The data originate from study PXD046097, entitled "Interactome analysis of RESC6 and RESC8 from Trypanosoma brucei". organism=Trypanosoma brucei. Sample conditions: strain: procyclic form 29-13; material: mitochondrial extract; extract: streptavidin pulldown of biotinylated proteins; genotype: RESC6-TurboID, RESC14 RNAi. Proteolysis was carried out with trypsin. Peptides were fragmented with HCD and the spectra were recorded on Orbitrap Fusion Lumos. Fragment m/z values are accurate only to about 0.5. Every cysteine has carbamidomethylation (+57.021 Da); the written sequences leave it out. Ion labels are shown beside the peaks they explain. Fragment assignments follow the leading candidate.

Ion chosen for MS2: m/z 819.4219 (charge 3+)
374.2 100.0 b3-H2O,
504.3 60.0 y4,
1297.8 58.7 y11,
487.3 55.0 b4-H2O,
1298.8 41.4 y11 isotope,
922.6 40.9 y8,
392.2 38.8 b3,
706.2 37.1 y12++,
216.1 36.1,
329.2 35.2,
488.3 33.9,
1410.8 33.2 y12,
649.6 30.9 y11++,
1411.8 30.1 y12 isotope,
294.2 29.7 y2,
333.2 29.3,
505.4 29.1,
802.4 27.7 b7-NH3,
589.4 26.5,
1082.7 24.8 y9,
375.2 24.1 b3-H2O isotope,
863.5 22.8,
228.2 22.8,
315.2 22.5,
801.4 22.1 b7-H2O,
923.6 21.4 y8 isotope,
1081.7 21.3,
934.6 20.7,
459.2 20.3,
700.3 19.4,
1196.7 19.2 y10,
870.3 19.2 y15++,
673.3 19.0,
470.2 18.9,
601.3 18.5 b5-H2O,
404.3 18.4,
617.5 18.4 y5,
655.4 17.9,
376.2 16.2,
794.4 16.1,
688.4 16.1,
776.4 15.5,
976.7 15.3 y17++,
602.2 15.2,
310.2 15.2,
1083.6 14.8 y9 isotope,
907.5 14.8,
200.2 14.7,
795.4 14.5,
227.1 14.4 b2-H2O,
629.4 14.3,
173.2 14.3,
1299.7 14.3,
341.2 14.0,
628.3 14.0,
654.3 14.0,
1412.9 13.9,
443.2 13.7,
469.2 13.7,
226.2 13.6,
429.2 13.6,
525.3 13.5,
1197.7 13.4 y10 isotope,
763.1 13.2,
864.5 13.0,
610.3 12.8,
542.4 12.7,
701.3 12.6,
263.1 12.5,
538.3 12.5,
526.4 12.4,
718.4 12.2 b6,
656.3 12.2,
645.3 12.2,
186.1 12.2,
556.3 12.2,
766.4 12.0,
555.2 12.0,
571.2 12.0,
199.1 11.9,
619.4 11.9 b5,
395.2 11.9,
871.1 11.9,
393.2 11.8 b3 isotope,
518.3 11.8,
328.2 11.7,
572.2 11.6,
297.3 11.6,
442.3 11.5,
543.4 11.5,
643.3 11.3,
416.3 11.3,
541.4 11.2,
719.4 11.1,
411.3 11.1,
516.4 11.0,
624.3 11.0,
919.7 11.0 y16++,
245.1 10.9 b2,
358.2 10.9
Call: EDM(ox)LNVTNIITNCPHALPIFK
Confidence: very strong, 99%
Modified residues: oxidation on M3 | Chemical formula: C108H174N28O33S2 | Calculated mass: 2455.2240 Da | Mass error: +8.1 ppm | Explained intensity: 44% | Backbone bonds with an ion: 13 of 20 | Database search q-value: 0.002 | Source protein: Uncharacterized protein (Tb10.6k15.1120, Q38A46) | Location: 45-65 | Organism: Trypanosoma brucei | Neutral mass: 2455.244 Da | Residues whose order the peaks leave open: E1-D2, T7-I9, P14-A16, P18-I19, F20-K21